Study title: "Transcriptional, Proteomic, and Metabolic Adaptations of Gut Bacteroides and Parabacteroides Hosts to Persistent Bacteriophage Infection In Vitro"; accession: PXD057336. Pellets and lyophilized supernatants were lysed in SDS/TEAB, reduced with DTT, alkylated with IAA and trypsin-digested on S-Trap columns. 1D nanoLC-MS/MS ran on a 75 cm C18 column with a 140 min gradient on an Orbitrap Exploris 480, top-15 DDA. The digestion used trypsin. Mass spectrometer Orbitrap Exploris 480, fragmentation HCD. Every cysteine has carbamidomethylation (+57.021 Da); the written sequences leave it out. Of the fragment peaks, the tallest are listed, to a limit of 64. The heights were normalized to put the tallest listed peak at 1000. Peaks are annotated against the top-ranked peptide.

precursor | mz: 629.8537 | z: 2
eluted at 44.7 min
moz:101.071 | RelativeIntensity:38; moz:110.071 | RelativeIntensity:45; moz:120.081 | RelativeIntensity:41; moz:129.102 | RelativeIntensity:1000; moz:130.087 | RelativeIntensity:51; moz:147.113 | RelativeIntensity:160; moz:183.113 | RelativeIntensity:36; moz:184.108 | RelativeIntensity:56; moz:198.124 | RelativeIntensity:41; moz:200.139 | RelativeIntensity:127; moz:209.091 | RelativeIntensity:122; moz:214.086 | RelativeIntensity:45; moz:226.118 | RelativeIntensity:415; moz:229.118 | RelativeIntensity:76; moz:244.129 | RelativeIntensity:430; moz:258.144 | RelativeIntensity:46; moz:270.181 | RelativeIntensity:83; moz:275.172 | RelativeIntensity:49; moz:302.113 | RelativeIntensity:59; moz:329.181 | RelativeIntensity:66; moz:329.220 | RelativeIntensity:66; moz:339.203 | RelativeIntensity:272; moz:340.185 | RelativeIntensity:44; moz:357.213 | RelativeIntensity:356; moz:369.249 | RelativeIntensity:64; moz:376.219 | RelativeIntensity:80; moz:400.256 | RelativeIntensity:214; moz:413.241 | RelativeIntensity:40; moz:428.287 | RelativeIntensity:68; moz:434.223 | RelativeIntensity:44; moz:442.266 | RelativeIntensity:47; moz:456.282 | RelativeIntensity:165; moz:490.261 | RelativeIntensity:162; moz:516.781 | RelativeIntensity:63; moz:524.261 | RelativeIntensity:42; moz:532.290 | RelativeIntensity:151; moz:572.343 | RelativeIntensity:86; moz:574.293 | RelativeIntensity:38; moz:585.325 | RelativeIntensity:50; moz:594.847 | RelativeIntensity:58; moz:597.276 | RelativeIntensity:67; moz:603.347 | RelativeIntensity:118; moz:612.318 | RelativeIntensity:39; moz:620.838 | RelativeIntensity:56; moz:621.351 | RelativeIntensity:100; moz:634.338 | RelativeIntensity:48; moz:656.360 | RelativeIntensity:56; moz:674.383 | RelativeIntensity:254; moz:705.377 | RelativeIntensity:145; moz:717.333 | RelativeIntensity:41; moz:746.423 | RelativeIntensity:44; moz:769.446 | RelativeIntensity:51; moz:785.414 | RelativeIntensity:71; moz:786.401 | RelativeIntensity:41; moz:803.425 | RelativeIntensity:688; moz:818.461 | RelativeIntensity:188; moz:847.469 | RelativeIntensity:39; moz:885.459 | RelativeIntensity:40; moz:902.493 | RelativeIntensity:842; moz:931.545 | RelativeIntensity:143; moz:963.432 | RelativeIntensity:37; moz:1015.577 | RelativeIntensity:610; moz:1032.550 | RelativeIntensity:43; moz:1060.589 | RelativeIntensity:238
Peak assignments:
ion	m/z
y1-H2O	129.10
y8	902.49
y7	803.43
y9	1015.58
b2	244.13
b2-H2O	226.12
b3	357.21
b3-H2O	339.20
y6	674.38
b4	456.28
y4	490.26
y1	147.11
y5	603.35
y10++	572.34
y3	376.22
int(VE)	229.12
y7-H2O	785.41
a4	428.29
y6-NH3++	329.18
a3	329.22
b6	656.36
b7	769.45
y1-NH3	130.09
b5	585.33
y2	275.17
y2-NH3	258.14
b3-NH3	340.19
y7-NH3	786.40
y8-NH3	885.46
int(LVEA)	413.24
Q immonium	101.07
Candidates:
1) DKLVEAINTQK, confident, 99%
Chemical formula: C54H95N15O19 | Precursor error: -0.0 ppm | Bond coverage: 10 of 10 | From protein: 2,3-bisphosphoglycerate-independent phosphoglycerate mutase (gpmI, A0A6N2X3N5) | Precursor neutral mass: 1257.693 Da
Further peaks fit a co-eluting peptide: AKEIIATVSAEK (2+, m/z 630.36): b2 200.14, y4 434.22, b4 442.27, y6 634.34, y7 705.38, y8 818.46, y9 931.55, y10 1060.59